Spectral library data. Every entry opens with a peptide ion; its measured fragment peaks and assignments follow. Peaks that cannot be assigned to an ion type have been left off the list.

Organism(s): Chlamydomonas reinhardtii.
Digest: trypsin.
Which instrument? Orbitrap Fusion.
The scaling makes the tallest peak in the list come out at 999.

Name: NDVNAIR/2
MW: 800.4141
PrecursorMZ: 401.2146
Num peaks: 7
158.092 151 y1-NH3
175.119 516 y1
230.077 342 b2
288.203 150 y2
473.282 999 y4
572.351 759 y5
687.377 177 y6
P(correct): 0.98

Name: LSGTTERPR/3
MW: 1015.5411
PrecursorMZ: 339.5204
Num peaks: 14
173.129 51 a2
175.119 46 y1
214.640 81 y3 2+
272.171 116 y2
321.173 45 y5-NH3 2+
329.685 78 y5 2+
380.209 59 y6 2+
408.719 228 y7 2+
411.245 59 y3-NH3
443.229 75 y8-H2O 2+
452.235 999 y8 2+
540.289 123 y4-NH3
641.336 116 y5-NH3
742.385 62 y6-NH3
P(correct): 0.99